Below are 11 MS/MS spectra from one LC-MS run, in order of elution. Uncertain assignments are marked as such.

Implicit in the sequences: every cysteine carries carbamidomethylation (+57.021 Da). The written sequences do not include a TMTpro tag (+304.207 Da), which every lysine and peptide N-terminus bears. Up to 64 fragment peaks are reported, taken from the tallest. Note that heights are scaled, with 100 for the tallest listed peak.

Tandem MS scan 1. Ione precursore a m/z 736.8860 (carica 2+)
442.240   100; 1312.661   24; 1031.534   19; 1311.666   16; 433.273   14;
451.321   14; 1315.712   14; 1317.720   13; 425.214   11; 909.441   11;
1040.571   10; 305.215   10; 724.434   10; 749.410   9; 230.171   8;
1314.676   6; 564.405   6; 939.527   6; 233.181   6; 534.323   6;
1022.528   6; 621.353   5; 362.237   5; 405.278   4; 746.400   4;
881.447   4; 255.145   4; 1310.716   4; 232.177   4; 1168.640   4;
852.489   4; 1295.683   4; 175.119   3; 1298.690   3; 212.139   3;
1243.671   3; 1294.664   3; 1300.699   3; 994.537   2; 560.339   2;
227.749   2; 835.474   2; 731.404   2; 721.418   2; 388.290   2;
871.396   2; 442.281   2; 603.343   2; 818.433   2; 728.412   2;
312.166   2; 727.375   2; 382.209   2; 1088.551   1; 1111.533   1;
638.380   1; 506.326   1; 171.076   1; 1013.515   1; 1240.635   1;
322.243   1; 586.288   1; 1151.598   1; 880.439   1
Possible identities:
1. GPTGELGDP[Oxidation]GPR: 40%
2. something else: 60%
Fragment assignments: 175.119 [y1]; 255.145 [y2-17]; 305.215 [tag ion]; 312.166 [y3-17]; 362.237 [b1]; 425.214 [y4-17]; 442.240 [y4]; 560.339 [b3]; 727.375 [y7]; 746.400 [b5]; 1013.515 [b8-18]; 1031.534 [b8]; 1111.533 [y11]

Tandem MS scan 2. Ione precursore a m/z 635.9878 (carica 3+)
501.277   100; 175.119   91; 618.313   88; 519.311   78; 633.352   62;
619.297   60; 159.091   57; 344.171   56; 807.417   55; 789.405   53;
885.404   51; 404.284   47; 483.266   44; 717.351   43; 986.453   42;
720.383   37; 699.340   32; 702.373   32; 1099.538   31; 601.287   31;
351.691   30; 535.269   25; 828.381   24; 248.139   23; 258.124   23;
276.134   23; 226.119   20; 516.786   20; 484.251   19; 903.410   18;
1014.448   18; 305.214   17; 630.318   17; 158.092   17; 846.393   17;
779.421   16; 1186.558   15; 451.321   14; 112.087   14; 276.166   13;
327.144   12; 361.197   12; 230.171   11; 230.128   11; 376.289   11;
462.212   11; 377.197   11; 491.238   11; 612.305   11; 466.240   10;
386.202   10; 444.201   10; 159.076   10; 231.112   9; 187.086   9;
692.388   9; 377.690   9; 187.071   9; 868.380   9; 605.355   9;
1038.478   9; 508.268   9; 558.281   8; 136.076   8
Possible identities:
1. VDNSSLT[Dehydrated]GESEPQTR: 35%
2. VDNSSLTGE[Dehydrated]SEPQTR: 35%
3. VDNSSLTGES[Dehydrated]EPQTR: 10%
4. something else: 20%
The peaks do not settle the modification site.
Fragment assignments (top candidate): 112.087 [immonium R-17]; 158.092 [y1-17]; 159.076 [GE-28 internal]; 175.119 [y1]; 187.071 [GE internal]; 226.119 [PQ internal]; 276.166 [y2]; 305.214 [tag ion]; 376.289 [a1]; 404.284 [b1]; 483.266 [y4-18]; 484.251 [y4-17]; 501.277 [y4]; 519.311 [b2]; 605.355 [a3]; 612.305 [y5-18]; 630.318 [y5]; 633.352 [b3]; 692.388 [a4]; 699.340 [y6-18]; 702.373 [b4-18]; 717.351 [y6]; 720.383 [b4]; 779.421 [a5]; 789.405 [b5-18]; 807.417 [b5]; 828.381 [y7-18]; 846.393 [y7]; 885.404 [y8-18]; 903.410 [y8]; 986.453 [y9]; 1099.538 [y10]; 1186.558 [y11]

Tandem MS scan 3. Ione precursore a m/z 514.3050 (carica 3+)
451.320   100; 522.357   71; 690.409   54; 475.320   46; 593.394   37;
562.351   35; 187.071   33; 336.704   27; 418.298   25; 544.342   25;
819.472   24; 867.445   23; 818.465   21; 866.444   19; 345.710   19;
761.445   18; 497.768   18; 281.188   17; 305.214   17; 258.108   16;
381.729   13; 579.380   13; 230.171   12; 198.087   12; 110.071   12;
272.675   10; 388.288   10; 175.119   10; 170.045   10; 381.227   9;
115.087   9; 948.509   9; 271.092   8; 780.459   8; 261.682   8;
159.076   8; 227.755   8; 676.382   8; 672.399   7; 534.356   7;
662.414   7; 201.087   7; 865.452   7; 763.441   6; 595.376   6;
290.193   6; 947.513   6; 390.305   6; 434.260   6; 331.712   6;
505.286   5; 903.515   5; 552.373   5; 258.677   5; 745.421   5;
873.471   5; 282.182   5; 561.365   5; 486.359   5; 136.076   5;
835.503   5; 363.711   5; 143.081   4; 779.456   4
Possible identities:
1. LGSQAGEAAK isolated at M+1: 99%
Fragment assignments: 115.087 [AA-28 internal]; 143.081 [AA internal]; 159.076 [GE-28 internal]; 187.071 [GE internal]; 201.087 [EA internal]; 258.108 [AGE internal]; 261.682 [y2(2+)]; 305.214 [tag ion]; 381.227 [y5-18(2+)]; 381.729 [y5-18(2+) isotope]; 390.305 [a1]; 418.298 [b1]; 451.320 [y1]; 475.320 [b2]; 522.357 [y2]; 534.356 [a3]; 544.342 [b3-18]; 562.351 [b3]; 593.394 [y3]; 662.414 [a4]; 672.399 [b4-18]; 690.409 [b4]; 761.445 [b5]; 779.456 [y5]; 780.459 [y5 isotope]; 818.465 [b6]; 819.472 [b6 isotope]; 947.513 [b7]; 948.509 [b7 isotope]

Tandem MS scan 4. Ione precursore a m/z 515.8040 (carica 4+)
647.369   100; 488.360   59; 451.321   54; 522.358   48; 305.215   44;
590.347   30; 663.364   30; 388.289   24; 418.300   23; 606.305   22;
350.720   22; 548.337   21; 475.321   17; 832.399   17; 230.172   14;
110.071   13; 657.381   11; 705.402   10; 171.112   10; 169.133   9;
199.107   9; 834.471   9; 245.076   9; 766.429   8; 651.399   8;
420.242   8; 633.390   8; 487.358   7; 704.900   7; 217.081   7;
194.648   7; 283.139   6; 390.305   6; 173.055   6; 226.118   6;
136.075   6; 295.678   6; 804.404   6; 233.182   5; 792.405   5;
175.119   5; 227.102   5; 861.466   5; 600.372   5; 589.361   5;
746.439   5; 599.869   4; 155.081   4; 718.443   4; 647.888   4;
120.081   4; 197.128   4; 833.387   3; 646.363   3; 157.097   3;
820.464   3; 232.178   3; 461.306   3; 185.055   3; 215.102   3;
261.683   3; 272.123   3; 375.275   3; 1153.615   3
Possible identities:
1. LGDGVDKDEAK isolated at M+1: 99%
Fragment assignments: 157.097 [GV internal]; 173.055 [GD internal]; 215.102 [VD internal]; 217.081 [DE-28 internal]; 245.076 [DE internal]; 261.683 [y2(2+)]; 272.123 [DGV internal]; 305.215 [tag ion]; 390.305 [a1]; 418.300 [b1]; 451.321 [y1]; 475.321 [b2]; 522.358 [y2]; 548.337 [DK internal]; 590.347 [b3]; 599.869 [y5(2+)]; 600.372 [y5(2+) isotope]; 633.390 [y3-18]; 647.369 [b4]; 651.399 [y3]; 657.381 [y6(2+)]; 663.364 [DKD internal]; 704.900 [b8(2+)]; 705.402 [b8(2+) isotope]; 718.443 [a5]; 746.439 [b5]; 766.429 [y4]; 792.405 [DKDE internal]; 861.466 [b6]

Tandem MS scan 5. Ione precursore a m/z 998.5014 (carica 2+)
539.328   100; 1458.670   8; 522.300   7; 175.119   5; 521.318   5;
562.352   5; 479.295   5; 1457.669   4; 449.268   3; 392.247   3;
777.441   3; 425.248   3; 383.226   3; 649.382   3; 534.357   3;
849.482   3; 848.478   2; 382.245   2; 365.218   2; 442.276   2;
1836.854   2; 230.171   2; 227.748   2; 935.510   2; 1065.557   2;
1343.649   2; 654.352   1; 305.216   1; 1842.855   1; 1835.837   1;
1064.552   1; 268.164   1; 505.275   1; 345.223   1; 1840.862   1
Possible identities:
1. SGISQASEYDDPPGLR: 99%
Fragment assignments: 175.119 [y1]; 268.164 [PGL internal]; 305.216 [tag ion]; 345.223 [y3]; 365.218 [PPGL internal]; 392.247 [b1]; 425.248 [y4-17]; 442.276 [y4]; 449.268 [b2]; 522.300 [y5-17]; 534.357 [a3]; 539.328 [y5]; 562.352 [b3]; 649.382 [b4]; 654.352 [y6]; 777.441 [b5]; 848.478 [b6]; 849.482 [b6 isotope]; 935.510 [b7]; 1064.552 [b8]; 1065.557 [b8 isotope]; 1457.669 [b11]

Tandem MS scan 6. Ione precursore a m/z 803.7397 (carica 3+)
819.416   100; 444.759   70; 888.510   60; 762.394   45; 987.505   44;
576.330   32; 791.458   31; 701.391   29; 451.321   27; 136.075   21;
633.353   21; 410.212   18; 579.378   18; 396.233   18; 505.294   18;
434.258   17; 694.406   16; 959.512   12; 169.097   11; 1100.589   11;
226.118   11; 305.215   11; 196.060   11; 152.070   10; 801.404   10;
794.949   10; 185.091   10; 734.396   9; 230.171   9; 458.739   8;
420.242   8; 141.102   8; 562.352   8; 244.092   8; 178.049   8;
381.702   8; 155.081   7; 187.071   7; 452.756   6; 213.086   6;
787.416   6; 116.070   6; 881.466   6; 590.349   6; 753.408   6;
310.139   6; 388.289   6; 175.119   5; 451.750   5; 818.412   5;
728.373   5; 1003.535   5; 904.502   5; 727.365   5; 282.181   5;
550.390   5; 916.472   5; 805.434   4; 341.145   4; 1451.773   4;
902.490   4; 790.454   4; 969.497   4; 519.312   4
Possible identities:
1. AEQEGGMQFWVSSESK isolated at M+1: 70%
2. something else: 30%
Fragment assignments: 244.092 [EGG internal]; 305.215 [tag ion]; 451.321 [y1]; 505.294 [b2]; 633.353 [b3]; 734.396 [a4]; 762.394 [b4]; 801.404 [b5-18]; 819.416 [b5]

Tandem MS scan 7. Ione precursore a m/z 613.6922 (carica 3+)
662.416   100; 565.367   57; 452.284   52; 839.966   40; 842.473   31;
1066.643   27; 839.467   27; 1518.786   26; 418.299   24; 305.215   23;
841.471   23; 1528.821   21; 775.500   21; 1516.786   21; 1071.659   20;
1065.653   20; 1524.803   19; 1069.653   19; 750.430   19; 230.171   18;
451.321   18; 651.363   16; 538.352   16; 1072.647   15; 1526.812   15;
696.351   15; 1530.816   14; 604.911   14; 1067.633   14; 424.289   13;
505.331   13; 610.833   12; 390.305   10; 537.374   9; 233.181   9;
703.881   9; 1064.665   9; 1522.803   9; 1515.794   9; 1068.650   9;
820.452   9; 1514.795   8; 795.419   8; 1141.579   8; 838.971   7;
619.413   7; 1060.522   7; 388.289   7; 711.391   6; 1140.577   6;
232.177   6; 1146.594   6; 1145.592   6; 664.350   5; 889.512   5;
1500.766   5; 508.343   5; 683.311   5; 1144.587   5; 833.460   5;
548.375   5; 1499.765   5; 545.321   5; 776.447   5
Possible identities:
1. LSPW[Dioxidation]IRPDSK: 90%
Fragment assignments: 305.215 [tag ion]; 390.305 [a1]; 418.299 [b1]; 451.321 [y1]; 505.331 [b2]; 538.352 [y2]; 545.321 [b6(2+)]; 610.833 [y7-17(2+)]; 651.363 [b8(2+)]; 711.391 [y9(2+)]; 750.430 [y4]; 820.452 [b4]; 889.512 [y5-17]

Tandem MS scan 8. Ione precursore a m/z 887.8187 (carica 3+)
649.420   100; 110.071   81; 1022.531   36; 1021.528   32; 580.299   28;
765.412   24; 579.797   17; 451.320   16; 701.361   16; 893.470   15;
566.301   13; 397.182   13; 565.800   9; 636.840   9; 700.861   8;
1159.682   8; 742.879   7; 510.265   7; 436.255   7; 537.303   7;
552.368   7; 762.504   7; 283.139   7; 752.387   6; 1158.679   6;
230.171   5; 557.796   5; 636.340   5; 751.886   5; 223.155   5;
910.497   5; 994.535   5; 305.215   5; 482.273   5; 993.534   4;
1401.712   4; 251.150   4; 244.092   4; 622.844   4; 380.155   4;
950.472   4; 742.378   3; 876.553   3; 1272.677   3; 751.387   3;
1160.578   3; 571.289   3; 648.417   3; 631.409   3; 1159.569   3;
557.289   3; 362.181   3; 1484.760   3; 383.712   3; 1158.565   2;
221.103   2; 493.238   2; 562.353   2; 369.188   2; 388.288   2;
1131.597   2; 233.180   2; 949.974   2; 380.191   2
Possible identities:
1. MTLDQQHIETPGQNIPTK isolated at M+2: 95%
Fragment assignments: 110.071 [immonium H]; 223.155 [HI-28 internal]; 244.092 [DQ internal]; 251.150 [HI internal]; 283.139 [PGQ internal]; 305.215 [tag ion]; 362.181 [HIE-18 internal]; 380.191 [HIE internal]; 397.182 [PGQN internal]; 436.255 [b1]; 451.320 [y1]; 510.265 [PGQNI internal]; 537.303 [b2]; 552.368 [y2]; 571.289 [b7-17(2+)]; 579.797 [b7(2+)]; 580.299 [b7(2+) isotope]; 631.409 [y3-18]; 636.340 [b8(2+)]; 636.840 [b8(2+) isotope]; 649.420 [y3]; 700.861 [b9(2+)]; 701.361 [b9(2+) isotope]; 742.378 [b10-18(2+)]; 742.879 [b10-17(2+)]; 751.387 [b10(2+)]; 751.886 [b10(2+) isotope]; 752.387 [b10(2+) 2nd isotope]; 762.504 [y4]; 765.412 [b4]; 876.553 [y5]; 893.470 [b5]; 993.534 [a6]; 994.535 [a6 isotope]; 1021.528 [b6]; 1022.531 [b6 isotope]; 1158.679 [y8]; 1159.682 [y8 isotope]

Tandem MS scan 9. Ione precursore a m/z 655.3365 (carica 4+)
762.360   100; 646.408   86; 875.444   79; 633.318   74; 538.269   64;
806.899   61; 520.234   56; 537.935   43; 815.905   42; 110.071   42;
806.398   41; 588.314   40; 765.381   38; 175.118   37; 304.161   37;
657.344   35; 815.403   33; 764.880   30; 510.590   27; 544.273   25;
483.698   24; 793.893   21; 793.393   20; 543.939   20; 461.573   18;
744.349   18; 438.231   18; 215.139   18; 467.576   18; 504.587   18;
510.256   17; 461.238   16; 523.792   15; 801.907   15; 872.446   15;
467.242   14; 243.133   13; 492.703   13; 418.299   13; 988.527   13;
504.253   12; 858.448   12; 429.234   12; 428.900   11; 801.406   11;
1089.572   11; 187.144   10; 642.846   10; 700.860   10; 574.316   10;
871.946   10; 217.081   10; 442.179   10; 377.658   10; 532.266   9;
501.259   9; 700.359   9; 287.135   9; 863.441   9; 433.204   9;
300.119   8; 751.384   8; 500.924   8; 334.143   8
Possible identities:
1. LIDERDEHSETIIELSEER isolated at M+1: 99%
Fragment assignments: 110.071 [immonium H]; 175.118 [y1]; 187.144 [TI-28 internal]; 215.139 [TI internal]; 217.081 [SE internal]; 243.133 [IE internal]; 287.135 [y2-17]; 304.161 [y2]; 418.299 [b1]; 433.204 [y3]; 467.242 [b9(3+)]; 467.576 [b9(3+) isotope]; 510.256 [b10(3+)]; 510.590 [b10(3+) isotope]; 520.234 [y4]; 523.792 [b6(2+)]; 543.939 [b11(3+)]; 544.273 [b11(3+) isotope]; 588.314 [b7(2+)]; 633.318 [y5]; 646.408 [b3]; 700.359 [b9(2+)]; 700.860 [b9(2+) isotope]; 744.349 [y6-18]; 762.360 [y6]; 764.880 [b10(2+)]; 765.381 [b10(2+) isotope]; 806.398 [b11-18(2+)]; 806.899 [b11-18(2+) isotope]; 815.403 [b11(2+)]; 815.905 [b11(2+) isotope]; 863.441 [b12-17(2+)]; 871.946 [b12(2+)]; 872.446 [b12(2+) isotope]; 875.444 [y7]; 988.527 [y8]; 1089.572 [y9]

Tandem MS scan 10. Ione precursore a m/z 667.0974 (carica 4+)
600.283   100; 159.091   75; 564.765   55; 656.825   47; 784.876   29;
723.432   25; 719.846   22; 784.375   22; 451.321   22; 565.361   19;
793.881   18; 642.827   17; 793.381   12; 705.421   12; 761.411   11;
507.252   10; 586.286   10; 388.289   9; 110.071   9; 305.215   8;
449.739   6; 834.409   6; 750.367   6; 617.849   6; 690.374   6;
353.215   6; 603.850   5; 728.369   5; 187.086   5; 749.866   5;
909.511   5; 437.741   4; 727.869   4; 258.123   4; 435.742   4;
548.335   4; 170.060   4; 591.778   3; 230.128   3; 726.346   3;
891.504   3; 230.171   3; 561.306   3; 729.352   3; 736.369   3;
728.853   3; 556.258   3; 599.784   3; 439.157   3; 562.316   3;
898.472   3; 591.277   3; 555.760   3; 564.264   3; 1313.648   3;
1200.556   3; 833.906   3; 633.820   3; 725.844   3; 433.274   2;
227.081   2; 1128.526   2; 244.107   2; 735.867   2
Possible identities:
1. QEQAHDDAIWSVAWGTNK isolated at M+1: 99%
Fragment assignments: 110.071 [immonium H]; 159.091 [immonium W]; 230.128 [AW-28 internal]; 244.107 [WG internal]; 258.123 [AW internal]; 305.215 [tag ion]; 353.215 [y4-18(2+)]; 433.274 [b1]; 439.157 [AHDD internal]; 449.739 [b5(2+)]; 451.321 [y1]; 507.252 [b6(2+)]; 548.335 [y2-17]; 555.760 [b7-18(2+)]; 556.258 [b7-17(2+)]; 562.316 [b2]; 564.765 [b7(2+)]; 565.361 [y2]; 591.277 [b8-18(2+)]; 591.778 [b8-18(2+) isotope]; 600.283 [b8(2+)]; 656.825 [b9(2+)]; 690.374 [b3]; 705.421 [y4-18]; 723.432 [y4]; 749.866 [b10(2+)]; 750.367 [b10(2+) isotope]; 761.411 [b4]; 784.375 [b11-18(2+)]; 784.876 [b11-17(2+)]; 793.381 [b11(2+)]; 793.881 [b11(2+) isotope]; 833.906 [b12-18(2+)]; 834.409 [b12-17(2+)]; 891.504 [y5-18]; 898.472 [b5]; 909.511 [y5]; 1128.526 [b7]

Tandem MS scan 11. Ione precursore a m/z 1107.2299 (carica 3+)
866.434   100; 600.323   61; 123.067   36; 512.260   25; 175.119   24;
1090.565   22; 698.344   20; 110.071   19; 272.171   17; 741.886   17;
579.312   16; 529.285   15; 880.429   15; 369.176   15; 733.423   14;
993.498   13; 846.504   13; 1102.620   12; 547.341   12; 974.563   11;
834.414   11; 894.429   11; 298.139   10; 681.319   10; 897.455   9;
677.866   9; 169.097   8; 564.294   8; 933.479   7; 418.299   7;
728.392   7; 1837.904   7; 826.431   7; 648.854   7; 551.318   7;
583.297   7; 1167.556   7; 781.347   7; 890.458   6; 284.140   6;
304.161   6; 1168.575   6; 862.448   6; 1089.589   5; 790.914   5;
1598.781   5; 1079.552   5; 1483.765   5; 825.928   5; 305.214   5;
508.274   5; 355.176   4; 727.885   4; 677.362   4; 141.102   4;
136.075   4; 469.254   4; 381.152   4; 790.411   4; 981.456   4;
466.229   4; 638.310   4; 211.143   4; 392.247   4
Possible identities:
1. LEWLQQHGGEPAAGPYLSVDPAPPAEER isolated at M+1: 99%
Fragment assignments: 110.071 [immonium H]; 136.075 [immonium Y]; 141.102 [PA-28 internal]; 169.097 [PA internal]; 175.119 [y1]; 298.139 [EPA internal]; 304.161 [y2]; 305.214 [tag ion]; 369.176 [EPAA internal]; 381.152 [HGGE internal]; 418.299 [b1]; 547.341 [b2]; 648.854 [b8(2+)]; 677.362 [b9(2+)]; 677.866 [b9(2+) isotope]; 681.319 [y6-17]; 698.344 [y6]; 733.423 [b3]; 741.886 [b10(2+)]; 790.411 [b11(2+)]; 790.914 [b11(2+) isotope]; 825.928 [b12(2+)]; 826.431 [b12(2+) isotope]; 846.504 [b4]; 866.434 [y8]; 974.563 [b5]; 981.456 [y9]; 1102.620 [b6]; 1167.556 [y11]

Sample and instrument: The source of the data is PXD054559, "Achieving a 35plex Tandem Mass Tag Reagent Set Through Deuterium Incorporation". The sample material stems from Homo sapiens. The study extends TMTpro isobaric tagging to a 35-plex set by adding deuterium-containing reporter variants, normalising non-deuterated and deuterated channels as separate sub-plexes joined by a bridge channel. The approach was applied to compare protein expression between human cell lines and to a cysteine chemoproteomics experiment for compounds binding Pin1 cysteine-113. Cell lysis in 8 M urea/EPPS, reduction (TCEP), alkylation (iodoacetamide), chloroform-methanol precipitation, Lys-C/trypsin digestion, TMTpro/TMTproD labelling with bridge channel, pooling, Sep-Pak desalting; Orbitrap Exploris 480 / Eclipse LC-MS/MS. Recorded for this sample: material: cells. The digestion used trypsin. MS/MS fragmentation: HCD.